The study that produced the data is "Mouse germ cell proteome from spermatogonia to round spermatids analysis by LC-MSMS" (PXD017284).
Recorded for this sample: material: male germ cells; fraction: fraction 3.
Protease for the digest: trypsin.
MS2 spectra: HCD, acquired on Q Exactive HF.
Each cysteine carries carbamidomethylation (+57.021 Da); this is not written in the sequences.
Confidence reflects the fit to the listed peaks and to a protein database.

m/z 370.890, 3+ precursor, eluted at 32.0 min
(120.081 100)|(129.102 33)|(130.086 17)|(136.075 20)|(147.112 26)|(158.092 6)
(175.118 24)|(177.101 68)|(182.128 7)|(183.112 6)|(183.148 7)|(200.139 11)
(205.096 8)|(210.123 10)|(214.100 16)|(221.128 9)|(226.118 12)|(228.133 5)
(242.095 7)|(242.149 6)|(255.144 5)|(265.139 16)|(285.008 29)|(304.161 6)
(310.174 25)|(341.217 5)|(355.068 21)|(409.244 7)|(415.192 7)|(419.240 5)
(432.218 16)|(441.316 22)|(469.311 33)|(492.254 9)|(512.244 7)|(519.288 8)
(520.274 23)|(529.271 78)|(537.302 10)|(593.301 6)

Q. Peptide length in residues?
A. 10 amino acid residues.

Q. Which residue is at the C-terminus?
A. Arginine, i.e. R.

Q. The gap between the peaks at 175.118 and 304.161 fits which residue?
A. Subtraction gives 129.043, which matches the residue mass of glutamate (E) (129.043).

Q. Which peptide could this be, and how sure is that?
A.
1. KAGLVIPQER | 99%

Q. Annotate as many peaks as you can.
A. {"120.081": "b3-H2O 2+", "529.271": "y4", "469.311": "b5", "175.118": "y1", "441.316": "a5", "432.218": "y3", "265.139": "y4 2+", "226.118": "PQ internal", "200.139": "b2", "512.244": "y4-NH3", "415.192": "y3-NH3", "182.128": "b2-H2O", "242.149": "AGL internal", "158.092": "y1-NH3", "304.161": "y2", "183.112": "b2-NH3", "419.240": "y7-NH3 2+", "341.217": "AGLV internal"}